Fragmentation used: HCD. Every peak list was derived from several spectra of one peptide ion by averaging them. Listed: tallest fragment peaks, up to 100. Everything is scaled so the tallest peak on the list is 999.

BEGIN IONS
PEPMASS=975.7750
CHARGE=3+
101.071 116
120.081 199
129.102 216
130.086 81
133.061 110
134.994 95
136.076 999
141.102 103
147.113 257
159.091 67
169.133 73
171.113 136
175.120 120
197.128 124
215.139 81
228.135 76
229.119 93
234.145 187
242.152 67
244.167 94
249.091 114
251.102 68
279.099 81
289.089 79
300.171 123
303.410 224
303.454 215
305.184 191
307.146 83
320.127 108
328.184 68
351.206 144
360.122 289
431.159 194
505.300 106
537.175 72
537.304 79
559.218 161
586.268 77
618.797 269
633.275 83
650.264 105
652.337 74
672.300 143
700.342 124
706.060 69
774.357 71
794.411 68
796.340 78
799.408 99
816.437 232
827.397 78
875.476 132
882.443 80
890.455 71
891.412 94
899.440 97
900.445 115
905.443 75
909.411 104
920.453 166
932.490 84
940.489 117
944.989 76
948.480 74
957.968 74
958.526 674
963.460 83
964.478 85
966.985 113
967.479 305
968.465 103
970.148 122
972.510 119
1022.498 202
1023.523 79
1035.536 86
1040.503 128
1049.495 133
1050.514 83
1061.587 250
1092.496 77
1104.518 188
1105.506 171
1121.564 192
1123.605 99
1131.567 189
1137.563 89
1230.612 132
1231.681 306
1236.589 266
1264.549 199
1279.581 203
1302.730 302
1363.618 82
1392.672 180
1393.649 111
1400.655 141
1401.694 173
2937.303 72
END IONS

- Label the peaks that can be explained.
  120.081  immonium F
129.102  y1-H2O
130.086  y1-NH3
136.076  immonium Y
147.113  y1
234.145  y2
305.184  y3
328.184  LVD internal
431.159  b4
505.300  y5
618.797  b11++
652.337  y6
700.342  b12++
796.340  b7
799.408  y7
882.443  y8-H2O
891.412  b8-H2O
900.445  y8
909.411  b8
1022.498  b9
1040.503  y10-CH4SO
1104.518  y10
1105.506  y10 M+1
1121.564  b10
1236.589  b11
1264.549  y11
1363.618  y12

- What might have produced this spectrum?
  NNSDLHDLLVDYYVC[Carbamidomethyl]GM[Oxidation]TFM[Oxidation]SLASK (confidence 0.99)